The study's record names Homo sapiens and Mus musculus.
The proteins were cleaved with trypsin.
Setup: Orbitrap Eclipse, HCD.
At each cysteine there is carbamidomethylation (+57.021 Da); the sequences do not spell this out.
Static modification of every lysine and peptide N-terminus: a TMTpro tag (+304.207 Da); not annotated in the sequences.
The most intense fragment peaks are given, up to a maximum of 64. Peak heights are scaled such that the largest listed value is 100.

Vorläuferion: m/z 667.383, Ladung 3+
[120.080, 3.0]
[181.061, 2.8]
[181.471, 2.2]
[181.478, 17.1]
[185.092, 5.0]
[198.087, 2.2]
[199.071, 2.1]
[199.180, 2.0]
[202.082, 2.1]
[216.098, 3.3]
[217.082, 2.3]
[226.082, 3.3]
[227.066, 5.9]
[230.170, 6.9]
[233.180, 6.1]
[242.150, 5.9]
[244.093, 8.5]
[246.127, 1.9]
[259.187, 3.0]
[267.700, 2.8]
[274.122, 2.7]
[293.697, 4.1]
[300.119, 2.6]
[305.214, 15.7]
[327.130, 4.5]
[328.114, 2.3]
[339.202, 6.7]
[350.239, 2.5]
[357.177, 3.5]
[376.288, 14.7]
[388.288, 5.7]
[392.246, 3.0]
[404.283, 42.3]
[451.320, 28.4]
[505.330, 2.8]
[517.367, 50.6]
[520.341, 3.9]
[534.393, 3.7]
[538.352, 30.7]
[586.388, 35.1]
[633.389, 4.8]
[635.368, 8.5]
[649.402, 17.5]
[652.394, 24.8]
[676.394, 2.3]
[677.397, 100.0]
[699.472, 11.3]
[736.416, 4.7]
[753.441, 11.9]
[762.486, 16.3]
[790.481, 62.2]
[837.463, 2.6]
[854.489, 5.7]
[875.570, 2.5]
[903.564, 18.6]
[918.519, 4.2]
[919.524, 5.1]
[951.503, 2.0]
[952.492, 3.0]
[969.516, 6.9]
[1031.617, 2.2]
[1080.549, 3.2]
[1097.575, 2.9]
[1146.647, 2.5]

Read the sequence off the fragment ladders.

From precursor m/z 667.383 and charge 3+, the neutral mass comes to 1999.127 Da.

y ions in order from the C-terminus, measured from water plus a proton (19.018):
y1 451.320: +432.302 = K(+304.21)
y2 538.352: +87.032 = S
y3 652.394: +114.042 = N
y4 753.441: +101.047 = T
y5 854.489: +101.048 = T
y6 969.516: +115.027 = D
y7 1097.575: +128.059 = Q
From the end of the y ladder to the whole peptide (MH+): 902.56 = an unread stretch

b ladder, starting at 1.007 for a proton, read from the N-terminus:
b1 404.283: +403.276 = V with the terminal +304.21
b2 517.367: +113.084 = L/I
b3 677.397: +160.030 = C(+57.02)
b4 790.481: +113.084 = L/I
b5 903.564: +113.083 = L/I
b6 1031.617: +128.053 = Q
b7 1146.647: +115.030 = D

The spectrum is assigned to VLCIIQDTTNSK, calculated mass 1999.127 Da. The masses do not tell L from I, so that choice is not read from the ladders.

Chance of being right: 99%
Explained peaks:
- 198.087: internal TN-H2O
- 199.071: internal DT-H2O
- 202.082: internal NS
- 216.098: internal TN
- 217.082: internal DT
- 242.150: internal IQ
- 244.093: internal QD
- 246.127: internal LC-CO
- 274.122: internal LC
- 305.214: cleaved tag
- 357.177: internal IQD
- 376.288: a1
- 404.283: b1
- 451.320: y1
- 517.367: b2
- 520.341: y2-H2O
- 538.352: y2
- 635.368: y3-NH3
- 649.402: a3
- 652.394: y3
- 677.397: b3
- 736.416: y4-NH3
- 753.441: y4
- 762.486: a4
- 790.481: b4
- 837.463: y5-NH3
- 854.489: y5
- 875.570: a5
- 903.564: b5
- 951.503: y6-H2O
- 952.492: y6-NH3
- 969.516: y6
- 1031.617: b6
- 1080.549: y7-NH3
- 1097.575: y7
- 1146.647: b7